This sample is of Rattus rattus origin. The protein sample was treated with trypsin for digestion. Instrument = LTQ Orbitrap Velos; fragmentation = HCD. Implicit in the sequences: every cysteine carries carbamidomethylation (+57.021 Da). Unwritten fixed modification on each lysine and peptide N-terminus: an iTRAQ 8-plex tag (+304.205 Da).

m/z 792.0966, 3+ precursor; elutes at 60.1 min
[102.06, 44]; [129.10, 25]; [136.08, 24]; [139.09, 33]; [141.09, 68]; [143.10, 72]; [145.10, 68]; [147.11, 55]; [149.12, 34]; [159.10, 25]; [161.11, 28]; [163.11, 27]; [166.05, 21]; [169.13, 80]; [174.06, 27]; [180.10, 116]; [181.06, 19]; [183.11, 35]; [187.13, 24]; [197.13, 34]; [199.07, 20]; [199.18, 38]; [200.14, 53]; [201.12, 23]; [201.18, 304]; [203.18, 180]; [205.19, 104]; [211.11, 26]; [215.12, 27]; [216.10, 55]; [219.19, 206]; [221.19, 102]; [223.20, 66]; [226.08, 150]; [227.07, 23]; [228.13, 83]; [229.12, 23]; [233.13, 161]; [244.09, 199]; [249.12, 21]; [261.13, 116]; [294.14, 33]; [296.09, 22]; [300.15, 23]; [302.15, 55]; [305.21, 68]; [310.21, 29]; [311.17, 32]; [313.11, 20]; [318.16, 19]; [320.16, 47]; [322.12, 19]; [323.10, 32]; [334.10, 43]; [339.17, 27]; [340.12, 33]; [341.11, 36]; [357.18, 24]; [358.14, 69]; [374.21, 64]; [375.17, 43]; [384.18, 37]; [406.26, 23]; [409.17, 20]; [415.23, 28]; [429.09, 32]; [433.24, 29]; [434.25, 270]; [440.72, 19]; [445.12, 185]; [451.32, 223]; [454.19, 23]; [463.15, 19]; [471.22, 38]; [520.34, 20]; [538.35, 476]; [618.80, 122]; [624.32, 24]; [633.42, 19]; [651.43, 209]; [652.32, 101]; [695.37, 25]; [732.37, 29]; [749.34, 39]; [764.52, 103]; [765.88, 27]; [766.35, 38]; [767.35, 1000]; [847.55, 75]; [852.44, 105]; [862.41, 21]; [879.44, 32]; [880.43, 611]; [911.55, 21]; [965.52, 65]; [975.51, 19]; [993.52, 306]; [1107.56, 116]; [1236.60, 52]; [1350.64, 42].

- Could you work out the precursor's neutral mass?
  2373.268 Da, i.e. (m/z − 1.00728) × 3.

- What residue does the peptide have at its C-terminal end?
  The residue is lysine (K).

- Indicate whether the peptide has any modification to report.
  Yes. The peptide carries the following: dioxidation on W2 and oxidation on M10.

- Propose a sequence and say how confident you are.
  EW(+31.99)DLLNENIM(+15.99)LLSK (90%)

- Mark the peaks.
  102.06 -> imm E | 183.11 -> internal-LS-H2O | 200.14 -> internal-LN-CO | 201.12 -> internal-LS | 216.10 -> internal-NE-CO | 226.08 -> internal-NE-H2O | 228.13 -> internal-LN | 229.12 -> internal-DL | 233.13 -> internal-IM(+15.99)-CO | 244.09 -> internal-NE | 261.13 -> internal-IM(+15.99) | 305.21 -> whole tag | 334.10 -> internal-W(+31.99)D | 339.17 -> internal-LNE-H2O | 340.12 -> internal-NEN-H2O | 357.18 -> internal-LNE | 358.14 -> internal-NEN | 374.21 -> internal-IM(+15.99)L | 375.17 -> internal-NIM(+15.99) | 406.26 -> a1 | 434.25 -> b1 | 451.32 -> y1 | 471.22 -> internal-LNEN | 520.34 -> y2-H2O | 538.35 -> y2 | 624.32 -> a2 | 633.42 -> y3-H2O | 651.43 -> y3 | 652.32 -> b2 | 749.34 -> b3-H2O | 764.52 -> y4 | 767.35 -> b3 | 847.55 -> y5-CH4SO | 852.44 -> a4 | 862.41 -> b4-H2O | 880.43 -> b4 | 911.55 -> y5 | 965.52 -> a5 | 975.51 -> b5-H2O | 993.52 -> b5 | 1107.56 -> b6 | 1236.60 -> b7 | 1350.64 -> b8

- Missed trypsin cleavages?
  No, none.

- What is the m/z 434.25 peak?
  You are looking at b1 at m/z 434.25, which corresponds to the first residue (E), charge 1+.

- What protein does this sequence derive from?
  26S proteasome non-ATPase regulatory subunit 12 (Psmd12, Q5XIC6, Rattus norvegicus), residues 79 to 92; the same sequence is also encoded elsewhere (other genes: 1).